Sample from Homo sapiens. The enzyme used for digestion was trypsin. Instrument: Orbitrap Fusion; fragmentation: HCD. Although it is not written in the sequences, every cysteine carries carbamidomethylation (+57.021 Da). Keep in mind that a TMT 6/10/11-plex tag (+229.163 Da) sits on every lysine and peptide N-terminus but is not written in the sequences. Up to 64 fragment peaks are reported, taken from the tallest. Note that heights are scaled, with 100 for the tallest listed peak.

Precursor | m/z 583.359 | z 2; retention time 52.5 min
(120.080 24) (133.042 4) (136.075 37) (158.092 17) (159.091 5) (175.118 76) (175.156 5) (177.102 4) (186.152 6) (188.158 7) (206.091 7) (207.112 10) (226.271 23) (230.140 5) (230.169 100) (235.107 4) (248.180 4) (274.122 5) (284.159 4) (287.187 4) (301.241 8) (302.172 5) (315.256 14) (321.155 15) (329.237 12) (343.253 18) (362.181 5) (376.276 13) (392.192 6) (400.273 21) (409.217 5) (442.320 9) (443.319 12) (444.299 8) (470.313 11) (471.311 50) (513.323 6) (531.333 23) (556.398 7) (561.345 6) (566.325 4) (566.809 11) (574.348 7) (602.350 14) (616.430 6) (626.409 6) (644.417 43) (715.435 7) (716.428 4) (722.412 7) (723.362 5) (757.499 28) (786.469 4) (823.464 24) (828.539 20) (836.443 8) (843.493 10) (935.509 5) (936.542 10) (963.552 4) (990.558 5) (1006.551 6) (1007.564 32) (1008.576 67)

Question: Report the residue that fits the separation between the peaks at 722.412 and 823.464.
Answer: The gap equals 101.052 and corresponds to threonine (T), which has a residue mass of 101.048.

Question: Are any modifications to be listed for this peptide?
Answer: The answer is no.

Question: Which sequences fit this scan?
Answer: ITSLLAYR
Reliability: 0.99
Other candidates: none

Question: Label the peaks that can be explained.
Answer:
136.075	immonium Y
158.092	y1-NH3
175.118	y1
230.169	intact tag
284.159	int(TSL-H2O)
302.172	int(TSL)
315.256	a1
321.155	y2-NH3
343.253	b1
392.192	y3-NH3
409.217	y3
444.299	b2
513.323	b3-H2O
531.333	b3
574.348	prec-H2O 2+
626.409	b4-H2O
644.417	b4
722.412	y6
757.499	b5
823.464	y7
828.539	b6